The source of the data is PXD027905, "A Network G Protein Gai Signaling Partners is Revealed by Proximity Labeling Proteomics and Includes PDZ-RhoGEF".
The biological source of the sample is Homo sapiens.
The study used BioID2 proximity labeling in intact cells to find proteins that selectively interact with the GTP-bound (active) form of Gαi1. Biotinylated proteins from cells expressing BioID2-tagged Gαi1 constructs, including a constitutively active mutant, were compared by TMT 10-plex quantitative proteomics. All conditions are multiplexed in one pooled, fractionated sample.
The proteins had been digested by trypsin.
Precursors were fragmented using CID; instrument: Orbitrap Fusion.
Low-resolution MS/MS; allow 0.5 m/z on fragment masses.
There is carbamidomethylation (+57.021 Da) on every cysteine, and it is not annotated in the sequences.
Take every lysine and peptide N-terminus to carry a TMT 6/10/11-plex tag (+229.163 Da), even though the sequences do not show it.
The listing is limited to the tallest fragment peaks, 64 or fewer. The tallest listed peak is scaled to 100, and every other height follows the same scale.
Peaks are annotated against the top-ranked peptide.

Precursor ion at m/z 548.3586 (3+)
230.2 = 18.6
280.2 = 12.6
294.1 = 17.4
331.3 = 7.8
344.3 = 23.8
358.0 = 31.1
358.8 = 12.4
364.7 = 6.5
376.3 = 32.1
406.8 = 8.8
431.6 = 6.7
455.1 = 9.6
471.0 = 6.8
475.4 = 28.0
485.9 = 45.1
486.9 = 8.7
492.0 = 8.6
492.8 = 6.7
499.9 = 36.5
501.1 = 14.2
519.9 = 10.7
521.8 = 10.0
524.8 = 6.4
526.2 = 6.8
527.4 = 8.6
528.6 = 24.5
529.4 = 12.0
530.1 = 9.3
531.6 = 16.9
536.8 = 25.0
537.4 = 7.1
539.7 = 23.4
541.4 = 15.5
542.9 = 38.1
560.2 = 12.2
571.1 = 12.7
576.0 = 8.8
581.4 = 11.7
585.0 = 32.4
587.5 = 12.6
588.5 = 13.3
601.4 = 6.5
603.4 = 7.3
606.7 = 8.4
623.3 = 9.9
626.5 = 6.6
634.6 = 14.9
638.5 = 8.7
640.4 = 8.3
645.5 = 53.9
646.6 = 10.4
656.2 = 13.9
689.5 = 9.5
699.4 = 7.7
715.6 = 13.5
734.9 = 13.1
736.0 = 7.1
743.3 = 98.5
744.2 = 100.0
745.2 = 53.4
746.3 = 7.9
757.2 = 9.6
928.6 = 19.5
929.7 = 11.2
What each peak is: {"376.3": "y1", "406.8": "b3²⁺", "475.4": "y2", "499.9": "b4²⁺", "528.6": "b5²⁺ or y7²⁺", "576.0": "b6-H2O²⁺", "585.0": "b6²⁺", "587.5": "b1", "588.5": "y3", "634.6": "b7²⁺", "645.5": "y4", "646.6": "y4 iso1", "715.6": "b2", "928.6": "y6", "929.7": "y6 iso1"}
Sequence: KQPWGLVK (99%)
Precursor mass error: +0.1 ppm; Intensity explained: 28%; Backbone bonds with an ion: 7 of 7; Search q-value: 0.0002; Observed mass: 1642.054 Da; Order taken from the database: none